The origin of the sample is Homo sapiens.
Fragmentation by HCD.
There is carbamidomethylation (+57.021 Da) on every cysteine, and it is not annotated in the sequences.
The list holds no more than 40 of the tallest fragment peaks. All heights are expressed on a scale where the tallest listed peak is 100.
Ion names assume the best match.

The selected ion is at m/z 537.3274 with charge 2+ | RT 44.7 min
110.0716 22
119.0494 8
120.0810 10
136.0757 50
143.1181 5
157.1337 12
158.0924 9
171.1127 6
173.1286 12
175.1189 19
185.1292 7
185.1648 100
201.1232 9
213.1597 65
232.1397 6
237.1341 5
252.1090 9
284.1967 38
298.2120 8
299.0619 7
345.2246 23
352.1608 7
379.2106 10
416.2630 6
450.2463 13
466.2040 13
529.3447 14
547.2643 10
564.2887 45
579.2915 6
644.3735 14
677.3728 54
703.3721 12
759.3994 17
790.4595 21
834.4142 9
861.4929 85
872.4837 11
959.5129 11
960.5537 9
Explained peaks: immonium F = 120.0810, int. VA-CO = 143.1181, int. AL-CO = 157.1337, y1-NH3 = 158.0924, int. VA = 171.1127, y1 = 175.1189, int. AL = 185.1292, a2 = 185.1648, b2 = 213.1597, y2 = 232.1397, b3 = 284.1967, int. ALL = 298.2120, y3 = 379.2106, y4 = 450.2463, y5-NH3 = 547.2643, y5 = 564.2887, y6 = 677.3728, y7 = 790.4595, y8 = 861.4929, y9 = 960.5537
Best hit: IVALLNAFGR
Est. probability: 0.99
PTMs: none
Elemental formula: C50H84N14O12
Mass error: +0.9 ppm
Matched intensity: 67%
Cleavages seen: 9 of 9
Protein match: ERO1-like protein beta (ERO1B, Q86YB8)
Observed mass: 1072.640 Da
Residues whose order the peaks leave open: none